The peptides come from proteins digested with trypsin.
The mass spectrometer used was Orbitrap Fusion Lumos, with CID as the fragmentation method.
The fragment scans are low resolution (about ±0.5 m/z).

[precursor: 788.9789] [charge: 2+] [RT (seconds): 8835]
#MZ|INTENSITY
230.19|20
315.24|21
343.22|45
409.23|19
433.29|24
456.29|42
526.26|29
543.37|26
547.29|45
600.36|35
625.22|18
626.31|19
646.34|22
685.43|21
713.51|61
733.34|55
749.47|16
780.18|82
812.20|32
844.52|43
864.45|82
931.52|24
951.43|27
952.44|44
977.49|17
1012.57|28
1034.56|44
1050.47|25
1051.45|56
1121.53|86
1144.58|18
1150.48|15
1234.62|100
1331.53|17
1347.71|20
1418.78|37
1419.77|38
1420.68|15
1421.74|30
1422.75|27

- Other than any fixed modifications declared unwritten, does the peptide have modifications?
  Yes, the peptide has a TMT 6/10/11-plex tag on the N-terminus and a TMT 6/10/11-plex tag on K11.

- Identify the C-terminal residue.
  Lysine [K].

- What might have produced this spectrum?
  [TMT6plex]-ILSGIMSVNGK[TMT6plex] (confident, 99%)

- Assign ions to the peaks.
  433.29 y2 | 547.29 y3 | 646.34 y4 | 733.34 y5 | 864.45 y6 | 977.49 y7 | 1034.56 y8 | 1121.53 y9 | 1234.62 y10 | 343.22 b1 | 456.29 b2 | 543.37 b3 | 600.36 b4 | 713.51 b5 | 844.52 b6 | 931.52 b7 | 1144.58 b9 | 1012.57 b8-H2O | 315.24 a1 | 685.43 a5 | 780.18 precursor-H2O^2+

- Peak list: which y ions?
  y2, y3, y4, y5, y6, y7, y8, y9 and y10.